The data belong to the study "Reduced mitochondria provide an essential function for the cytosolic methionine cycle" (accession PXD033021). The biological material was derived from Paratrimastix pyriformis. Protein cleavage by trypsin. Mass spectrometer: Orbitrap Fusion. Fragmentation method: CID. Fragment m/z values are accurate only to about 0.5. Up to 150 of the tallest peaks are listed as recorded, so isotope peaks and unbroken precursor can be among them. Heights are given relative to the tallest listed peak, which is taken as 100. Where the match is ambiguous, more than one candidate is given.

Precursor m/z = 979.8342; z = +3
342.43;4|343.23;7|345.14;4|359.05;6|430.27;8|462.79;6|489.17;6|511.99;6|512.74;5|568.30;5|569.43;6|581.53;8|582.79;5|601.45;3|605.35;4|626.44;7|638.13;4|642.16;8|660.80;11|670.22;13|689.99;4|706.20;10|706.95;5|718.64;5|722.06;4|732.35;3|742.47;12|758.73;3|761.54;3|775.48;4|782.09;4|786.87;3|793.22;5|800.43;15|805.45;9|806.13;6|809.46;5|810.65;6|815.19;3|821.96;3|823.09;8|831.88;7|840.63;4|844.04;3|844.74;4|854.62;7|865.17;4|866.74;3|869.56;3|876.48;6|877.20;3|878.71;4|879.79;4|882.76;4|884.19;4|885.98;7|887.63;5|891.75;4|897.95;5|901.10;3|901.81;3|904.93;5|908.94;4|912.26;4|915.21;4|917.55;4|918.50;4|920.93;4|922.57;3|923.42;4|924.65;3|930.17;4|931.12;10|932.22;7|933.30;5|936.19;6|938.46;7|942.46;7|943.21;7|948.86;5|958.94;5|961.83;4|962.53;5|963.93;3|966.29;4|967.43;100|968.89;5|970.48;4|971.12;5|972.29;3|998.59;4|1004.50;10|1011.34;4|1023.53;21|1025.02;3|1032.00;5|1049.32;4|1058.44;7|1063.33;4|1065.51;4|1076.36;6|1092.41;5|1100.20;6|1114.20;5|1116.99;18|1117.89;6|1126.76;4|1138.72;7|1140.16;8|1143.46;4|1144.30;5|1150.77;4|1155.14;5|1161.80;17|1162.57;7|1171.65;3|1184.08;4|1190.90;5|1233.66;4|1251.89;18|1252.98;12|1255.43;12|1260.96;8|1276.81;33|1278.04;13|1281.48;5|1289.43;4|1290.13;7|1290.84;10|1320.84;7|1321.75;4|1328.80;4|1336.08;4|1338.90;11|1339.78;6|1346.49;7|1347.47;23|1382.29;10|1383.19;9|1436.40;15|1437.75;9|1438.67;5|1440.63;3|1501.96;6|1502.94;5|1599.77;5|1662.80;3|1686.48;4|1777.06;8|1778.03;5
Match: (+229.16)-LPQLQDVDLSYC(+57.02)DPSTAVFEALAR, 0.99
Chemical formula: C127[13C]4H206N31[15N]O42S
Calculated monoisotopic mass: 2936.4793 Da
Share of listed intensity explained: 23%
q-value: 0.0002
Protein: Leucine Rich Repeat family protein (PAPYR_1701, A0ABQ8US86)
Location: 212-235
Protein's organism: Paratrimastix pyriformis
Residues the ladder does not order: P2-Q3, L4-Q5, D6-V7, Y11-C12, P14-T16, F19-E20, A21-A23
Matched peaks: b1 (343.23), y4 (430.27), b3 (568.30), y6 (706.20), y14^2+ (800.43), y7 (805.45), b5 (809.46), y8 (876.48), b7 (1023.53), b18^2+ (1116.99), b8 (1138.72), y11 (1161.80), b9 (1251.89), b9 iso1 (1252.98), y12 (1276.81), b10 (1338.90), b10 iso1 (1339.78), b23^2+ (1382.29), y14 (1599.77), b13 (1777.06), b13 iso1 (1778.03)